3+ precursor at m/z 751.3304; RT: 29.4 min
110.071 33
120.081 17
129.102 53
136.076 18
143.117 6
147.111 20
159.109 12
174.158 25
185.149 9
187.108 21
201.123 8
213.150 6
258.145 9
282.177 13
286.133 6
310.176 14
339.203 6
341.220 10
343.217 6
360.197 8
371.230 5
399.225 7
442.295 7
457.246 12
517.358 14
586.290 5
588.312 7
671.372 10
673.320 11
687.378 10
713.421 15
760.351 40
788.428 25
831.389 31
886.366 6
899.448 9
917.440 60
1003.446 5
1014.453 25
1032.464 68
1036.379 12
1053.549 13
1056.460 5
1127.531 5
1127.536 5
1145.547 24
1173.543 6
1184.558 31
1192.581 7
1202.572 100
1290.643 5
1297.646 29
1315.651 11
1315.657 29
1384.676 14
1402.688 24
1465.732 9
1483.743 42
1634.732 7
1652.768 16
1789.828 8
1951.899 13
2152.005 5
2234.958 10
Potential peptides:
* MN[Ammonia-loss]FSHGSYEYHQTVLDNAR, 70%
Measured neutral mass: 2250.969 Da
Peak labels:
imm H	110.071
imm F	120.081
imm Y	136.076
y3	360.197
y5	588.312
y6	687.378
y7	788.428
b9	1036.379
y9	1053.549
y14	1652.768
y15	1789.828

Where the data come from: Proteolysis: trypsin.